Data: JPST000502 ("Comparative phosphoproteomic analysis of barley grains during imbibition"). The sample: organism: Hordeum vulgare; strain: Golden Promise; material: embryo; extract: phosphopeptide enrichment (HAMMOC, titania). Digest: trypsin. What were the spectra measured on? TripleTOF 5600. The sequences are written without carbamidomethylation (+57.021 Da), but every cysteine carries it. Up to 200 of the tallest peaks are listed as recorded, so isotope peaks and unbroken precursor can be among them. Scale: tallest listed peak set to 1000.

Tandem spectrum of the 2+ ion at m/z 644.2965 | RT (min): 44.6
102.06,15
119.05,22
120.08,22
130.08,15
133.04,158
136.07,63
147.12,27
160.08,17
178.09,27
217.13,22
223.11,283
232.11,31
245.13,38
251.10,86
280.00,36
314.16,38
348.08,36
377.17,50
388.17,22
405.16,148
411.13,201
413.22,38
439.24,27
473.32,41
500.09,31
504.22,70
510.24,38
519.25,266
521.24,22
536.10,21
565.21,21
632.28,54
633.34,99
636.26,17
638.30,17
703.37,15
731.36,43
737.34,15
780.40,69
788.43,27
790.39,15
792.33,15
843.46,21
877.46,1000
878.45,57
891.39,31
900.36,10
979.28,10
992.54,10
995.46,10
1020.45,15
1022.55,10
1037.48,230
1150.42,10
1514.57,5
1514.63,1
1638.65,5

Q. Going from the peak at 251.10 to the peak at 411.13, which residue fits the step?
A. They sit 160.03 apart, and that matches cysteine (C) with carbamidomethylation (residue mass 160.03).

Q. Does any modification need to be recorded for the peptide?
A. None to report.

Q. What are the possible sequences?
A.
#1 SYCPFCVQVK [near certain]

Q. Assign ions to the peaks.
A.
immonium F 120.08
immonium C(cam) 133.04
immonium Y 136.07
a2 223.11
b2 251.10
CVQ internal 388.17
CPF internal 405.16
b3 411.13
y7^2+ 439.24
y4 473.32
PFCV internal 504.22
y8^2+ 519.25
PFCVQ internal 632.28
y5 633.34
PFCVQV internal 731.36
y6 780.40
y7 877.46
y7 isotope 878.45
y8-17 1020.45
y8 1037.48